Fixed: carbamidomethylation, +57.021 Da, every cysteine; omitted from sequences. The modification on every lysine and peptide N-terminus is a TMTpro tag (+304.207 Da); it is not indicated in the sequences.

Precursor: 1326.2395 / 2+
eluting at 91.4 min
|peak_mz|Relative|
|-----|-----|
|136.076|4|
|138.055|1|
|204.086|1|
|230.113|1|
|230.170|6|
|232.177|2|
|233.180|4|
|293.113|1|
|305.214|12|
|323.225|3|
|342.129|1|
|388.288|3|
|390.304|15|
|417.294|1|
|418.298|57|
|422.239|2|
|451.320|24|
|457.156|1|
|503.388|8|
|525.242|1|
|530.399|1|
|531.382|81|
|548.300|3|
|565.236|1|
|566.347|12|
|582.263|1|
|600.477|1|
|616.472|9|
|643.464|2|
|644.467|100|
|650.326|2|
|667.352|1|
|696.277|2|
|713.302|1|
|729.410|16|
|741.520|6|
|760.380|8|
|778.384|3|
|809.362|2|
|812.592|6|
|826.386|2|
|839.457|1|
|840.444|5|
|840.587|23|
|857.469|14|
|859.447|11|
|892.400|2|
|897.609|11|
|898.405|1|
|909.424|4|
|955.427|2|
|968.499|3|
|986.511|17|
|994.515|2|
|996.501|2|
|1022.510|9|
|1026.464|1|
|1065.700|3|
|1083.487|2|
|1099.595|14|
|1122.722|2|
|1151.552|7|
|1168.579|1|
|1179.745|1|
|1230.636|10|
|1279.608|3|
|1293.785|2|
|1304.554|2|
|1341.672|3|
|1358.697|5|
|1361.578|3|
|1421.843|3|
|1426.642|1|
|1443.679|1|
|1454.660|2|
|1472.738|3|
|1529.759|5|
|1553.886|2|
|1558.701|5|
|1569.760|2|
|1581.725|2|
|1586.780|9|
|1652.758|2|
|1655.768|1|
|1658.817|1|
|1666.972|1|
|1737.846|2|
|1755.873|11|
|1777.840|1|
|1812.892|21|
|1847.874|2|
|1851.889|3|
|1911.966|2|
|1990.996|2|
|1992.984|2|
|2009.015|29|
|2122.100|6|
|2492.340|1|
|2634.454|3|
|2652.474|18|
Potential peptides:
- LILPVGPAGGNQMLEQYDK (prob. 99%)
Modified residues: only the fixed ones
Chemical formula: C107[13C]14H197N25[15N]4O34S
Theoretical neutral mass: 2650.4650 Da
Backbone bonds with an ion: 17 of 18
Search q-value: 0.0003
Protein match: Protein-L-isoaspartate(D-aspartate) O-methyltransferase (Pcmt1, P22062)
Organism: Rattus norvegicus
Measured neutral mass: 2650.464 Da
Annotation: imm Y at 136.076; whole tag at 305.214; a1 at 390.304; b1 at 418.298; internal PVGPA at 422.239; y1 at 451.320; a2 at 503.388; internal PAGGNQ at 525.242; b2 at 531.382; y2 at 566.347; a3 at 616.472; b3 at 644.467; y3 at 729.410; b4 at 741.520; a5 at 812.592; y4-H2O at 839.457; y4-NH3 at 840.444; b5 at 840.587; y4 at 857.469; b6 at 897.609; y5-H2O at 968.499; y5 at 986.511; b8 at 1065.700; y6 at 1099.595; b9 at 1122.722; b10 at 1179.745; y7 at 1230.636; b11 at 1293.785; y8-NH3 at 1341.672; y8 at 1358.697; b12 at 1421.843; y9 at 1472.738; y10 at 1529.759; y11-NH3 at 1569.760; y11 at 1586.780; y13-NH3 at 1737.846; y16-NH3 at 1990.996

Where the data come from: Species of origin: Rattus norvegicus. The sample: material: hippocampus; time: aged (70 weeks old at start); tmt mix: ethanol gavage and water gavage rats; fraction: 13. Digestion enzyme: trypsin. Data were collected on Q Exactive HF.